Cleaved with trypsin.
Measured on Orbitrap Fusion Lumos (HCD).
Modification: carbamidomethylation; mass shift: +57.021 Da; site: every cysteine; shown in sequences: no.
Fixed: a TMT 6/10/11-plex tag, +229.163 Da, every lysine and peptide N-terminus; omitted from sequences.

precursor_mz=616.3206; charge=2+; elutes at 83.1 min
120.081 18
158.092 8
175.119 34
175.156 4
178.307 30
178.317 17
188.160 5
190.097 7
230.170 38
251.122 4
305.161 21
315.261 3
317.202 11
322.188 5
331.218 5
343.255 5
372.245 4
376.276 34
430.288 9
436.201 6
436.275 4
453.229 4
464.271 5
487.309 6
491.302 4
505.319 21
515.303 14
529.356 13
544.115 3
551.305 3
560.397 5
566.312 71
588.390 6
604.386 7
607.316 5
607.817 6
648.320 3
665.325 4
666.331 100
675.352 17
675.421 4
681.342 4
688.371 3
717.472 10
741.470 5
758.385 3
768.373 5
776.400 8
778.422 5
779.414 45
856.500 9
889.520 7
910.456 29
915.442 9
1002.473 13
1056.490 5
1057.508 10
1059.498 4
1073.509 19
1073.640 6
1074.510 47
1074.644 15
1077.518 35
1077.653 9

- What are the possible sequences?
  SFSDIMFR (confidence 99%)

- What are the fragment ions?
  - b4+, 666.331
- y4+, 566.312
- b5+, 779.414
- cleaved tag, 230.170
- y1+, 175.119
- b6+, 910.456
- y2-NH3+, 305.161
- imm. F, 120.081
- b1+, 317.202
- y7+, 915.442
- y1-NH3+, 158.092
- parent-H2O++ 13C, 607.817
- y3-NH3+, 436.201
- y6+, 768.373
- y2+, 322.188
- parent-H2O++, 607.316
- b2+, 464.271
- y3+, 453.229
- y5+, 681.342
- a2+, 436.275
- b4-H2O+, 648.320
- b3+, 551.305

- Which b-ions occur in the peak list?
  b1, b2, b3, b4, b5 and b6.

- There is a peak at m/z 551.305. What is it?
  m/z 551.305 = b3+; the first 3 residues (SFS), charge 1+.

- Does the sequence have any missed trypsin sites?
  Zero.